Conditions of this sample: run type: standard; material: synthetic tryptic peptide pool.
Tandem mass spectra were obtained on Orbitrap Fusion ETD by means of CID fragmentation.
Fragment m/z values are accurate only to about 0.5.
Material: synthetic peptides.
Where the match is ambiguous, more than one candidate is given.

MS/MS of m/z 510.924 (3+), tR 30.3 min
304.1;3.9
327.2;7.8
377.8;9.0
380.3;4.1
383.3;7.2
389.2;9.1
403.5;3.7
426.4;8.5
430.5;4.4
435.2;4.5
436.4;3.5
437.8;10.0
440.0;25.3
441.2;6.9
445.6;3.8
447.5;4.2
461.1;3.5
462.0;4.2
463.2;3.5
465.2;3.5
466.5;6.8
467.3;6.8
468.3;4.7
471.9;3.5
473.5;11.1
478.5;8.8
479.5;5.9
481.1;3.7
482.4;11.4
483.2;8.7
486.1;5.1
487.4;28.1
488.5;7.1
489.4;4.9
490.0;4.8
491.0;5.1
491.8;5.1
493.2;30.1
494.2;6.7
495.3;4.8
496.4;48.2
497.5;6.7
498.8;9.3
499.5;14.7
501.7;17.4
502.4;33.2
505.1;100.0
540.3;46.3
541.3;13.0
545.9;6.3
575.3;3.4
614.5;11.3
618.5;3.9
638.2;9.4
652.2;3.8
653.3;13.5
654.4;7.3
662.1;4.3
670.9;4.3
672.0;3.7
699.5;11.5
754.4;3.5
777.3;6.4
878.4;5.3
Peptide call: TTHAPPGDTLVHLGD
Match probability: 0.99
Modifications: none
Elemental formula: C66H103N19O23
Annotation:
304.1;3.9 y3
327.2;7.8 ?
377.8;9.0 y7++
380.3;4.1 ?
383.3;7.2 ?
389.2;9.1 b8++
403.5;3.7 ?
426.4;8.5 y8-H2O++
430.5;4.4 ?
435.2;4.5 y8++
436.4;3.5 ?
437.8;10.0 ?
440.0;25.3 b9++
441.2;6.9 y4
445.6;3.8 ?
447.5;4.2 ?
461.1;3.5 ?
462.0;4.2 ?
463.2;3.5 ?
465.2;3.5 ?
466.5;6.8 ?
467.3;6.8 ?
468.3;4.7 ?
471.9;3.5 ?
473.5;11.1 ?
478.5;8.8 ?
479.5;5.9 ?
481.1;3.7 ?
482.4;11.4 ?
483.2;8.7 ?
486.1;5.1 ?
487.4;28.1 b10-H2O++
488.5;7.1 ?
489.4;4.9 ?
490.0;4.8 ?
491.0;5.1 ?
491.8;5.1 ?
493.2;30.1 ?
494.2;6.7 ?
495.3;4.8 ?
496.4;48.2 b10++
497.5;6.7 ?
498.8;9.3 ?
499.5;14.7 ?
501.7;17.4 ?
502.4;33.2 ?
505.1;100.0 p-H2O+++
540.3;46.3 y5
541.3;13.0 y5 isotope
545.9;6.3 ?
575.3;3.4 ?
614.5;11.3 b12++
618.5;3.9 ?
638.2;9.4 ?
652.2;3.8 ?
653.3;13.5 y6
654.4;7.3 y6 isotope
662.1;4.3 ?
670.9;4.3 ?
672.0;3.7 ?
699.5;11.5 b14++
754.4;3.5 y7
777.3;6.4 b8
878.4;5.3 b9